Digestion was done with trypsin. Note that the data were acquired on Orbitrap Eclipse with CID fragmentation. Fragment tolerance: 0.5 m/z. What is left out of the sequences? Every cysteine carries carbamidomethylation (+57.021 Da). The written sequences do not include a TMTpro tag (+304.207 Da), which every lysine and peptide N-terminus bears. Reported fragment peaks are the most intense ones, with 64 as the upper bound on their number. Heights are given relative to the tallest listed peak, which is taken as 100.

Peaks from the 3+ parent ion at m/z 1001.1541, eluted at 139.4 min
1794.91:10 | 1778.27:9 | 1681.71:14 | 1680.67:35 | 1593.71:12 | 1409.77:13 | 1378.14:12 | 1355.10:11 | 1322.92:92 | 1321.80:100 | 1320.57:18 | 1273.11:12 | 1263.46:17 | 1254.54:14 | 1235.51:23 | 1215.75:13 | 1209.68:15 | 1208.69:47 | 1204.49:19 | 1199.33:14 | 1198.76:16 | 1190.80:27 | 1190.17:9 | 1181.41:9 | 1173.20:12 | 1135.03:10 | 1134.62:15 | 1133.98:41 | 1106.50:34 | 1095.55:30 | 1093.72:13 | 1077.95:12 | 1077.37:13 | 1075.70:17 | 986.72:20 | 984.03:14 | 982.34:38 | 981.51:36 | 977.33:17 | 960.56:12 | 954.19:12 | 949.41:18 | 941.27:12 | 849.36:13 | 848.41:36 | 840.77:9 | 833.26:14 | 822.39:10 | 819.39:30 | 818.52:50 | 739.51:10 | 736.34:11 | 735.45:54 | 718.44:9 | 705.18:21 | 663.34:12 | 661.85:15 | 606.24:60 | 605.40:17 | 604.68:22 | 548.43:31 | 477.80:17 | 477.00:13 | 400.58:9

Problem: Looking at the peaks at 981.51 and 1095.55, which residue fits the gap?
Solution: The match is asparagine (N): gap 114.04, residue mass 114.04.

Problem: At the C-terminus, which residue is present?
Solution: Arginine, symbol R.

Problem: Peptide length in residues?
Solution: It contains 23 residues.

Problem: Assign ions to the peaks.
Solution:
606.24 → y(5)
735.45 → y(6) +E
848.41 → y(7) +L
977.33 → y(8) +E
1106.50 → y(9) +E
1235.51 → y(10) +E
1593.71 → y(13) +NDE
1680.67 → y(14) +S
840.77 → y(14)²⁺
954.19 → y(16)²⁺ +II
818.52 → b(5)
981.51 → b(6) +Y
1095.55 → b(7) +N
548.43 → b(7)²⁺
1208.69 → b(8) +I
1321.80 → b(9) +I
1077.95 → b(16)²⁺
1133.98 → b(17)²⁺ +L
1198.76 → b(18)²⁺ +E
1263.46 → b(19)²⁺ +E
1320.57 → b(20)²⁺ +N
736.34 → y(6) isotope
849.36 → y(7) isotope
1209.68 → b(8) isotope
1322.92 → b(9) isotope
1681.71 → y(14) isotope

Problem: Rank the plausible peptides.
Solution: ALDTLYNIISNDEEEELEENSTR
Certainty: 99%

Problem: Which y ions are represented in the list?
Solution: y5, y6, y7, y8, y9, y10, y13, y14 and y16.

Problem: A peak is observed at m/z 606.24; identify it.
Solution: m/z 606.24 is identified as y(5), representing the last 5 residues (ENSTR), charge 1+.